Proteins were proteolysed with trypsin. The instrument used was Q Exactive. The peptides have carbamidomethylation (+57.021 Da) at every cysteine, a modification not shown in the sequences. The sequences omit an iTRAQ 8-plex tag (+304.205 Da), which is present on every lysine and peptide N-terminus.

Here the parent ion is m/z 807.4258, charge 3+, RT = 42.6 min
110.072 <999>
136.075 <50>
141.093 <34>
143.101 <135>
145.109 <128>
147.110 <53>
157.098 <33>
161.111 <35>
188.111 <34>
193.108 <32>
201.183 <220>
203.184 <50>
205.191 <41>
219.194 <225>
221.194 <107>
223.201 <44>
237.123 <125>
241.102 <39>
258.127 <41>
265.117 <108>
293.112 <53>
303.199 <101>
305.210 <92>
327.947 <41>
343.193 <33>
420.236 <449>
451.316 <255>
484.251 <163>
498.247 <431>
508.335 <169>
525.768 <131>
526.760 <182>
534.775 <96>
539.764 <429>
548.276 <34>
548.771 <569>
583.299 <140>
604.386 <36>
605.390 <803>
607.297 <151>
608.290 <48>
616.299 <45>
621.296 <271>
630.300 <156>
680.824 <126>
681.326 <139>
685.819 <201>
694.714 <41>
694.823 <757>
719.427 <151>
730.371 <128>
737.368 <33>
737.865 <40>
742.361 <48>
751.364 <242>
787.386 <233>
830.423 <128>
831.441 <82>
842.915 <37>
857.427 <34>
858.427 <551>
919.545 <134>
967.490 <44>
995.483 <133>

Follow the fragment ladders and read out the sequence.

From precursor m/z 807.4258 and charge 3+, the neutral mass comes to 2419.256 Da.

y-ion series, C-terminus onward, starting at 19.018 (water plus a proton):
y1 451.316: +432.298 = K(+304.21)
y2 508.335: +57.019 = G
y3 605.390: +97.055 = P
y4 719.427: +114.037 = N
y6 919.545: +200.118 = a gap consistent with L/I + S, or T + V
How far from the last y ion to MH+? 1500.72 = an unread stretch

From a start of one proton (1.007), the b ions read from the N-terminal end:
b1 420.236: +419.229 = D with the terminal +304.21
b2 583.299: +163.063 = Y
b3 730.371: +147.072 = F
b4 787.386: +57.015 = G
b5 858.427: +71.041 = A
b6 995.483: +137.056 = H

Joining the ladders at b 995.483 and y 919.545: 506.24 = an unread stretch

That gives DYFGAH[506.24 Da][200.118 Da]NPGK; these steps do not settle the rest.

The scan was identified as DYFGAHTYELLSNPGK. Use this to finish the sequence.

506.24 Da is TYEL, whose residues add up to 506.238.
200.118 Da is LS, whose residues add up to 200.116.
Its calculated mass is 2419.263 Da, and the precursor gives 2419.256.

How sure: 99%
Labelled peaks: 110.072 imm(H), 136.075 imm(Y), 237.123 TY-CO internal, 265.117 TY internal, 293.112 YE internal, 303.199 y(3)++, 305.210 cleaved tag, 420.236 b(1), 451.316 y(1), 498.247 b(6)++, 508.335 y(2), 539.764 b(7)-H2O++, 548.771 b(7)++, 583.299 b(2), 605.390 y(3), 621.296 b(8)-H2O++, 630.300 b(8)++, 685.819 b(9)-H2O++, 694.823 b(9)++, 719.427 y(4), 730.371 b(3), 742.361 b(10)-H2O++, 751.364 b(10)++, 787.386 b(4), 858.427 b(5), 919.545 y(6), 967.490 a(6), 995.483 b(6)